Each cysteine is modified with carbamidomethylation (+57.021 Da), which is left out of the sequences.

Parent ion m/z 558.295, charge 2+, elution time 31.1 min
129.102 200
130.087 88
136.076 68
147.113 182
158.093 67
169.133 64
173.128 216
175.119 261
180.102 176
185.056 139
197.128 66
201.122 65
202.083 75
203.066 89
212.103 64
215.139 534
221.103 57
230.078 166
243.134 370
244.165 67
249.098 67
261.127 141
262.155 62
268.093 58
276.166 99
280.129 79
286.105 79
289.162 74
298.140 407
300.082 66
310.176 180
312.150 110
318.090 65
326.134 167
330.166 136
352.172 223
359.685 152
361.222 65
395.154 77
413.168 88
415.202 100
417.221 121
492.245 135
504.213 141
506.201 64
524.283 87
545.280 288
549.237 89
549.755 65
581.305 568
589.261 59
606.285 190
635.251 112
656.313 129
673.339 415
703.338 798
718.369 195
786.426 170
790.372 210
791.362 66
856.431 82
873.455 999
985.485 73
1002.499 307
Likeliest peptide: IESLQQQNR
Conf.: firm
Alternative assignments: nothing close
Modifications: none
Chemical formula: C45H78N16O17
Calculated mass: 1114.5731 Da
Matched intensity: 36%
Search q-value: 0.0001
Neutral mass: 1114.575 Da
Order not shown by the fragments: none
Assigned peaks:
* 158.09 = y1-NH3
* 175.12 = y1
* 215.14 = a2
* 243.13 = b2
* 289.16 = y2
* 330.17 = b3
* 417.22 = y3
* 545.28 = y4
* 656.31 = y5-NH3
* 673.34 = y5
* 786.43 = y6
* 856.43 = y7-NH3
* 873.46 = y7
* 1002.50 = y8

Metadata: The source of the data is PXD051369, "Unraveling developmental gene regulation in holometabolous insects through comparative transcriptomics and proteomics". Sample from Bombyx mori. Recorded for this sample: material: whole animal; time: egg, freshly laid (white); stage: egg. Proteolytic enzyme: trypsin. MS/MS on Orbitrap Exploris 480, fragmentation by HCD.